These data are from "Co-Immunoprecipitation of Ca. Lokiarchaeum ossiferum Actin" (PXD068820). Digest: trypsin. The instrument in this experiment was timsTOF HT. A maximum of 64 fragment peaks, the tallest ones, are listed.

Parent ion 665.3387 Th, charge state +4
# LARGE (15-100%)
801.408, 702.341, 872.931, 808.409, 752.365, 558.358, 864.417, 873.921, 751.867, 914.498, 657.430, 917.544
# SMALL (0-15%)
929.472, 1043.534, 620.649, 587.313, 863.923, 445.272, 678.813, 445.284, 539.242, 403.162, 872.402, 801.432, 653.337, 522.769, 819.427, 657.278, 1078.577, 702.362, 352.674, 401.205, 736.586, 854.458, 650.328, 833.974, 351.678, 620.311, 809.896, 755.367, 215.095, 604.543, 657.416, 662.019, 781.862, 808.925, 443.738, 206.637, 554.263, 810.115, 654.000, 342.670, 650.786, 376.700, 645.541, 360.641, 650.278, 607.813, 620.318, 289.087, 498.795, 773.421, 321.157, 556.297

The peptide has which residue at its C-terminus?
It is lysine (K).

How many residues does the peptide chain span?
Number of residues: 22.

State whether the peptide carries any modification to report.
Yes, the peptide bears carbamidomethylation on C11 and carbamidomethylation on C14.

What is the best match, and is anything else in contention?
TTRVEDVLELC(cam)QHC(cam)PYVLNALK 0.99

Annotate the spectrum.
342.67 b6-18^2+, 351.68 b6^2+, 401.21 b7^2+, 403.16 int. ELC(cam), 445.27 y4, 539.24 int. LC(cam)QH, 558.36 y5, 587.31 b5, 607.81 y10^2+, 650.33 b11-17^2+, 657.43 y6, 702.34 b6, 751.87 y12^2+, 752.37 y12^2+ M+1, 801.41 b7, 808.41 y13^2+, 819.43 y20^3+, 863.92 y14-18^2+, 864.42 y14-17^2+, 872.93 y14^2+, 914.50 b8, 917.54 y8, 929.47 y15^2+, 1043.53 b9

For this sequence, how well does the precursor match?
Theoretical m/z = 665.3399, thus error = -1.8 ppm.

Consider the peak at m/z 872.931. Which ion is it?
The peak at m/z 872.931 is y14^2+: the last 14 residues (ELCQHCPYVLNALK), charge 2+.

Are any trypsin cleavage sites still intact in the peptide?
Number missed: 1, directly after R3.

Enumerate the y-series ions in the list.
y4, y5, y6, y8, y10, y12, y13, y14, y15 and y20.